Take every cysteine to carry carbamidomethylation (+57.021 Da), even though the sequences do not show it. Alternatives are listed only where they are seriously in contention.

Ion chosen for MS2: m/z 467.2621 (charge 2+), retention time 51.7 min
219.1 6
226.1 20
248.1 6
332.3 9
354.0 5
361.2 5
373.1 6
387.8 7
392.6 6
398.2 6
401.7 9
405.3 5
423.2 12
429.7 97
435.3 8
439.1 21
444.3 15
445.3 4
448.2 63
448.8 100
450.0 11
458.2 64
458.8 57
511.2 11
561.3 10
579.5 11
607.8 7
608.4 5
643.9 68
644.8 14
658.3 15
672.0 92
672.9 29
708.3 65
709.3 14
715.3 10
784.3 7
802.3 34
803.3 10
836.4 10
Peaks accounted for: 219.1 = y_2 +SL | 423.2 = y_4 +FG | 398.2 = b_3 +FLH | 511.2 = b_4 +I | 658.3 = b_5 +F | 715.3 = b_6 +G | 802.3 = b_7 +S | 401.7 = b_7++ | 405.3 = y_4-H2O | 784.3 = b_7-H2O | 458.2 = parent-H2O++ | 803.3 = b_7 iso1
Top candidate: FLHIFGSL (confidence 99%)
Mods: none | Molecular formula: C47H68N10O10 | Theoretical neutral mass: 932.5120 Da | Mass error: -2.5 ppm | Bond coverage: 5 of 7 | Measured neutral mass: 932.510 Da | Peptide ends: one end was not made by the enzyme

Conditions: Acquisition details: instrument Orbitrap Fusion ETD, fragmentation CID. Low-resolution MS/MS; allow 0.5 m/z on fragment masses. These are synthetic peptides, not a digest.